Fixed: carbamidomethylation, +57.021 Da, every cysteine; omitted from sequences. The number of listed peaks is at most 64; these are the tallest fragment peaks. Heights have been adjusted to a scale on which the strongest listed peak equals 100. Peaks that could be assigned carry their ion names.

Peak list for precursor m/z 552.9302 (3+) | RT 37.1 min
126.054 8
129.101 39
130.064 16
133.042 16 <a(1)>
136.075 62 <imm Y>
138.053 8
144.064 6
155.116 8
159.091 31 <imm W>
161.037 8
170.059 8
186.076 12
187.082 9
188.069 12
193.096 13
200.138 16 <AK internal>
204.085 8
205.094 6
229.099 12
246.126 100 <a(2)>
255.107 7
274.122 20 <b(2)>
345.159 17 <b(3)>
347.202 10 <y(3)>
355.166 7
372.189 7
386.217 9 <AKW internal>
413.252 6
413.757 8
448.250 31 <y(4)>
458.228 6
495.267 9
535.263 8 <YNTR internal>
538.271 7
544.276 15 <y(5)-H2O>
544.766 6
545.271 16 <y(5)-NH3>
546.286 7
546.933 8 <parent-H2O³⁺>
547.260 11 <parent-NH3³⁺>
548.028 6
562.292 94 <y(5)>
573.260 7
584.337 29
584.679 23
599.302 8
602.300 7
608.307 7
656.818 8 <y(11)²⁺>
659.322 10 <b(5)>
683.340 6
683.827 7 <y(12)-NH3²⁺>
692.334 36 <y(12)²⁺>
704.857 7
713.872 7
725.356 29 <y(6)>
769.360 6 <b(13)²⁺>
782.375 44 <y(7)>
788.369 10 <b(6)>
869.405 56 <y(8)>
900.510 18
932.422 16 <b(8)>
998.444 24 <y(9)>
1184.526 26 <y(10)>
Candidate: CLAKWESGYNTRAT [0.99]
Chemical formula: C71H109N21O23S
Calculated monoisotopic mass: 1655.7726 Da
Mass error: -2.3 ppm
Matched intensity: 67%
Bonds covered: 11 of 13
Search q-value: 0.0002
Protein match: Lysozyme C (LYZ, P61626)
Position in protein: 48-61
Neutral mass: 1655.769 Da

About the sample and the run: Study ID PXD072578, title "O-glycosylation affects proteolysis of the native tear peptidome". The biological source of the sample is Homo sapiens. Conditions of this sample: material: tear fluid; extract: endogenous peptides (10 kDa filtrate). Keep in mind that nobody digested this sample with a protease before measuring it. Peptides were fragmented with HCD and the spectra were recorded on Orbitrap Eclipse.